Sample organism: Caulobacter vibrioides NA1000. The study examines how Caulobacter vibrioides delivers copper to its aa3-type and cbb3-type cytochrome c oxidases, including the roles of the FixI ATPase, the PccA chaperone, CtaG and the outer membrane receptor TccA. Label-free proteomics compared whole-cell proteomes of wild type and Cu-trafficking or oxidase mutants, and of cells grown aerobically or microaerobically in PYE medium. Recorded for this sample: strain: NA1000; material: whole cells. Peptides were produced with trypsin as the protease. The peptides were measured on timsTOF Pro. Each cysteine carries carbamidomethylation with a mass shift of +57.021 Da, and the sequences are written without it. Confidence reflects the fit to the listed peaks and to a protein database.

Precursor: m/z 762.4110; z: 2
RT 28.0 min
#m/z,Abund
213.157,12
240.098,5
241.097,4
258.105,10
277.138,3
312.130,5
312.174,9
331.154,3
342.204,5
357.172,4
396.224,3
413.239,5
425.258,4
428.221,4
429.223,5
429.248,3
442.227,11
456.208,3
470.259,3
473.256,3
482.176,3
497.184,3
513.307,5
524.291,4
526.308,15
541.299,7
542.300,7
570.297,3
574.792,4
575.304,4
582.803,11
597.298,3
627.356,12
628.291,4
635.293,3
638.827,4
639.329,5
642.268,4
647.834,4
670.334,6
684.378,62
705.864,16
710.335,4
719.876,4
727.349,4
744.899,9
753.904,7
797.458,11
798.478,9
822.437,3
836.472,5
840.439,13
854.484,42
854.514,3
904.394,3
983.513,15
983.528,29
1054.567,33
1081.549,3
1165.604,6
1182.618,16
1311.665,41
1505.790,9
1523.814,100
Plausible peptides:
* LVEQAEGLGTTLHR | 99%
PTMs: none
Molecular formula: C65H110N20O22
Monoisotopic mass: 1522.8104 Da
Precursor error: -1.9 ppm
Intensity explained: 75%
Bonds covered: 12 of 13
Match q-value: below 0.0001
Order not shown by the fragments: H13-R14
Peak assignments:
  1523.814 precursor
  684.378 y_6
  854.484 y_8
  1311.665 y_12
  1054.567 y_10
  983.528 y_9
  705.864 y_13^2
  1182.618 y_11
  526.308 y_4
  840.439 b_8
  213.157 b_2
  627.356 y_5
  582.803 y_11-H2O^2
  797.458 y_7
  258.105 internal EQ
  312.174 y_2
  753.904 precursor-NH3^2
  541.299 b_5
  670.334 b_6
  1165.604 y_11-NH3
  836.472 y_8-H2O
  240.098 internal EQ-H2O
  342.204 b_3
  647.834 y_12-NH3^2
  710.335 b_7-NH3
  727.349 b_7
  425.258 y_3
  822.437 b_8-H2O
  1081.549 b_11-H2O
  470.259 b_4